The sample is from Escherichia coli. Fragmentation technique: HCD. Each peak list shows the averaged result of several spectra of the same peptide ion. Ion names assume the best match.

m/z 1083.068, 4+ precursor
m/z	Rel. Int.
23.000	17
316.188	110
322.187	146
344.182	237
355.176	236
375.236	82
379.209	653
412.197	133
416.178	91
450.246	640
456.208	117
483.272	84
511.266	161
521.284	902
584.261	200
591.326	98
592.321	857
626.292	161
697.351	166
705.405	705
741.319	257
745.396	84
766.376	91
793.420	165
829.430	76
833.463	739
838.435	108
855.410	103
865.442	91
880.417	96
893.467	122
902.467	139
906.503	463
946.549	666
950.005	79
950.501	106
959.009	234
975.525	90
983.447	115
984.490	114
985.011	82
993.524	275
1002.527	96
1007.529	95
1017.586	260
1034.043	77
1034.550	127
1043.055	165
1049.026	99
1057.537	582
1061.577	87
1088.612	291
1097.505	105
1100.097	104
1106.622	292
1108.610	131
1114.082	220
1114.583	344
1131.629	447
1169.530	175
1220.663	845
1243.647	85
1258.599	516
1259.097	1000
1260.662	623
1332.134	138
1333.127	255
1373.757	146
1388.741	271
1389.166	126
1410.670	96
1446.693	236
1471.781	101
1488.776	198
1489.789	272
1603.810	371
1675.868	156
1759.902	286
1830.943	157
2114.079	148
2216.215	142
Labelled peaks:
- y2+, 322.187
- y3+, 379.209
- y4+, 450.246
- y5+, 521.284
- y6+, 592.321
- y7+, 705.405
- y8+, 833.463
- y9+, 946.549
- y10+, 1017.586
- y11+, 1131.629
- y12+, 1260.662
- y13+, 1373.757
- y14+, 1488.776
- y15+, 1603.810
- y17+, 1759.902
- y18+, 1830.943
- y20+, 2114.079
- y20++, 1057.537
- y21++, 1114.082
- b3+, 316.188
- b8+, 793.420
- b9+, 906.503
- b11+, 1106.622
- b12+, 1220.663
- b17+, 1675.868
- b17++, 838.435
- b18++, 902.467
- b19++, 959.009
- b20++, 1002.527
- b22++, 1108.610
- y12-NH3+, 1243.647
- y20-NH3++, 1049.026
- b10-H2O+, 975.525
- b11-H2O+, 1088.612
- b15-H2O+, 1471.781
- b17-H2O++, 829.430
- b18-H2O++, 893.467
- b19-H2O++, 950.005
- b19-NH3++, 950.501
- b21-H2O++, 1043.055
- b22-NH3++, 1100.097
- PWA internal, 355.176
- PWAG internal, 412.197
- TGEQ internal, 416.178
- PATGE internal, 456.208
- PWAGV internal, 511.266
- PATGEQ internal, 584.261
- PATHAI internal, 591.326
- PWAGVD internal, 626.292
- y21++ isotope, 1114.583
- y14+ isotope, 1489.789
Possible peptides:
1) TITPATHAISINPATGEQLSVLPWAGVDDIENALQLAAAGFR | 0.99
Modifications: none | Chemical formula: C193H306N52O61 | Monoisotopic mass: 4328.2441 Da | Matched intensity: 73% | Cleavages seen: 27 of 41